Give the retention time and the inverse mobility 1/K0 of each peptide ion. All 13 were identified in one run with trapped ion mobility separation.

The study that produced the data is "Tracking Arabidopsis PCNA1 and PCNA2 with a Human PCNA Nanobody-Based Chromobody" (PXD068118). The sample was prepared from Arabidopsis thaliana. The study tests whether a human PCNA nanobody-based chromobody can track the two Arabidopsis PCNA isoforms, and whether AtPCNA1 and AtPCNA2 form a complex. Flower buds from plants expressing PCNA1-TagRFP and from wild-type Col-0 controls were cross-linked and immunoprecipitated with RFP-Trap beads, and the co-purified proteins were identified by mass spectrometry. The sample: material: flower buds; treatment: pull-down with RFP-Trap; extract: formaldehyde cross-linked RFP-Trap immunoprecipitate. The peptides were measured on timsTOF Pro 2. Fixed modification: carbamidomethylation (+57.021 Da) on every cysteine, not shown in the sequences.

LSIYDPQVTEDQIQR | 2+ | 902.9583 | 45.4 min | 1.082
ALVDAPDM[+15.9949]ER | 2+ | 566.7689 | 18.7 min | 0.879
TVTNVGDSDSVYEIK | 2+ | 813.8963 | 31.2 min | 1.039
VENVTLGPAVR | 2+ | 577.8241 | 29.3 min | 0.888
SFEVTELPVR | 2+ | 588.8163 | 49.2 min | 0.889
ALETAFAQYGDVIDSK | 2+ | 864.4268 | 57.4 min | 1.107
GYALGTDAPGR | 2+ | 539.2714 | 19.5 min | 0.864
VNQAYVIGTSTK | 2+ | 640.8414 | 22.1 min | 0.940
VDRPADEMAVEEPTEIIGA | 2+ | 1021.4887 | 56.2 min | 1.164
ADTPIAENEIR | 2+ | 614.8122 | 23.0 min | 0.898
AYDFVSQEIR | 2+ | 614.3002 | 38.9 min | 0.913
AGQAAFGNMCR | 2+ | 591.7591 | 19.7 min | 0.890
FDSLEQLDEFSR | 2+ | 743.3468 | 55.7 min | 0.993